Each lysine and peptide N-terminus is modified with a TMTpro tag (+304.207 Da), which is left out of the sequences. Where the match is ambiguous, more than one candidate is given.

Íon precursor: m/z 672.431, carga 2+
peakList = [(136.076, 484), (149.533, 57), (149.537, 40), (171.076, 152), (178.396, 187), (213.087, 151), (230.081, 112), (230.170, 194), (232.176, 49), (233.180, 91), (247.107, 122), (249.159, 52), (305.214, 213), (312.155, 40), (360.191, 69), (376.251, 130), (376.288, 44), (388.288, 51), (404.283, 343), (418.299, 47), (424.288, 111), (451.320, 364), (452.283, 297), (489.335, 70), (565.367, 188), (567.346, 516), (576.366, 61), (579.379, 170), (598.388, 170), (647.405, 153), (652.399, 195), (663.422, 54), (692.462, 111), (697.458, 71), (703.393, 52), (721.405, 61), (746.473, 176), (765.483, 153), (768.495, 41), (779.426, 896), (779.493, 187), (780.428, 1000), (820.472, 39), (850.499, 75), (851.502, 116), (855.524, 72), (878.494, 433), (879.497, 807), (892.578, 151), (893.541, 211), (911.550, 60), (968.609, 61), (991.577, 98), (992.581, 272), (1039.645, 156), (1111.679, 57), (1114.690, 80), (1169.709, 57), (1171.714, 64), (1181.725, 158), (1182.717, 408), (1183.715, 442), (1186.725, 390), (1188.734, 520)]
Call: ALSAVFK
Match probability: 90%
Other candidates: none
PTMs: only the fixed ones
Explained intensity: 15%
Bonds covered: 6 of 6
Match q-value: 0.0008
Source protein: DASH complex subunit SPC34 (SPC34, P36131)
Position in protein: 163-169
Species: Saccharomyces cerevisiae
Measured neutral mass: 1342.847 Da
Interpreted peaks:
305.21	tag ion
376.25	b1
451.32	y1
489.34	b2
576.37	b3
598.39	y2
647.41	b4
663.42	precursor-H2O++
697.46	y3
746.47	b5
768.50	y4
855.52	y5
893.54	b6
968.61	y6

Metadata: The sample material stems from Saccharomyces cerevisiae. Recorded for this sample: strain: W303; material: cells; genotype: wild type; medium: YEPD (yeast extract, peptone, glucose); method: TMT isobaric labelling. Digestion enzyme: trypsin. The fragments were produced by HCD.